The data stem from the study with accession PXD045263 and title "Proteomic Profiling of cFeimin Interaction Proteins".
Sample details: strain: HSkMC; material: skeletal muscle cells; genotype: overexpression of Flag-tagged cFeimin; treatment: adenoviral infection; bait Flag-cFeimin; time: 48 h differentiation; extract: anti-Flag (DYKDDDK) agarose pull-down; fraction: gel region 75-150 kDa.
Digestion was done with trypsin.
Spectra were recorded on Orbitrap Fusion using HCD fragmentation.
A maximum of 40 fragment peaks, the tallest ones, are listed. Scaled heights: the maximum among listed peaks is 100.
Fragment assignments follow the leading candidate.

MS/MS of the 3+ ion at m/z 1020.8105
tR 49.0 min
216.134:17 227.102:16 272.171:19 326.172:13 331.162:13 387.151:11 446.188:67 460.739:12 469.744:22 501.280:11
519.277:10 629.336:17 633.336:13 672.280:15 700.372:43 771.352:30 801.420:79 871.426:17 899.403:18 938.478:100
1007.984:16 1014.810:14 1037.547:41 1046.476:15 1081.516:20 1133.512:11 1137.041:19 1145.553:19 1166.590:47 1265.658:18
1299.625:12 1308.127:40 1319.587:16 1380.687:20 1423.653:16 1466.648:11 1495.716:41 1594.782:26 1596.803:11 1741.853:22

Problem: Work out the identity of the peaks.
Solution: y2 +PR (272.171); y4 +TQ (501.280); y5 +Q (629.336); y6 +A (700.372); y7 +T (801.420); y8 +H (938.478); y8²⁺ (469.744); y9 +V (1037.547); y9²⁺ (519.277); y10 +E (1166.590); y11 +V (1265.658); y11²⁺ (633.336); y12 +D (1380.687); y13 +D (1495.716); y14 +V (1594.782); y15 +F (1741.853); y15²⁺ (871.426); y17²⁺ +SW (1007.984); y18²⁺ +F (1081.516); y19²⁺ +Q (1145.553); y22²⁺ +PEV (1308.127); b2 +SK (216.134); b3 +D (331.162); b4 +D (446.188); b6 +PE (672.280); b7 +V (771.352); b8 +Q (899.403); b9 +F (1046.476); b10 +S (1133.512); b11 +W (1319.587); b12 +F (1466.648); y8-H2O²⁺ (460.739); y19-NH3²⁺ (1137.041); y22-NH3²⁺ (1299.625); precursor-H2O³⁺ (1014.810); internal PE (227.102); internal PEV (326.172)

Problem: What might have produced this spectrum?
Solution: SKDDPEVQFSWFVDDVEVHTAQTQPR
Est. probability: 99%

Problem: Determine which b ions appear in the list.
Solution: b2, b3, b4, b6, b7, b8, b9, b10, b11 and b12.

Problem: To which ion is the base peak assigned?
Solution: m/z 938.478 is labelled y8, which refers to the last 8 residues (HTAQTQPR), charge 1+.